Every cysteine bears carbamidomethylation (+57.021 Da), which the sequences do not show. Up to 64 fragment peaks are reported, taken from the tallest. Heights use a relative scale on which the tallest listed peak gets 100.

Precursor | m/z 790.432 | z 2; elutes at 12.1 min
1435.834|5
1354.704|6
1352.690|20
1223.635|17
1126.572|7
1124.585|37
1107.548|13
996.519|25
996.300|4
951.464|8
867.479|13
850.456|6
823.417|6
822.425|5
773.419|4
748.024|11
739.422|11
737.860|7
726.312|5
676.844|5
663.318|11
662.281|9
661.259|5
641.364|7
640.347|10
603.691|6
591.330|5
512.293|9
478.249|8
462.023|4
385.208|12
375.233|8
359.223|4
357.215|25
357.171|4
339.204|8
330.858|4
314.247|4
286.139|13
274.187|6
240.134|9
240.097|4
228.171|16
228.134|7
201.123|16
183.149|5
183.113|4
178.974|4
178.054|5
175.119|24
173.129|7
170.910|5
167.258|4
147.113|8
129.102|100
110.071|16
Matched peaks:
ion	m/z
Imm-H	110.071
internal TV-CO	173.129
y1	175.119
internal TV-H2O	183.113
internal TV	201.123
internal VQ	228.134
b2	228.171
y2	274.187
b3-H2O	339.204
b3	357.215
y3	375.233
y4	512.293
y5	640.347
y11²⁺	676.844
y6	739.422
y7-NH3	850.456
y7	867.479
y8	996.519
y9-NH3	1107.548
y9	1124.585
y10	1223.635
y11	1352.690
Plausible peptides: {"VKEVQEQVQHTVR": "confident"}
Formula: C67H114N22O22
Theoretical neutral mass: 1578.8478 Da
Intensity explained: 50%
Protein match: Vacuolar transporter chaperone complex subunit 4 (VTC4, P47075)
Position in protein: 74-86
Taxon: Saccharomyces cerevisiae
Measured neutral mass: 1578.849 Da
Order not shown by the fragments: V1-K2

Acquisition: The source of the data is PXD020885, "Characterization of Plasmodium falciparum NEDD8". The sample was obtained from Saccharomyces cerevisiae. Recorded for this sample: strain: BY4741; material: anti-HA immunoprecipitate of cell lysate; genotype: rub1 deletion expressing HA-tagged P. falciparum NEDD8; treatment: anti-HA immunoprecipitation; medium: YPD; extract: in-gel tryptic digest. The proteins had been digested by trypsin. Fragmentation by HCD; spectra measured on Q Exactive HF.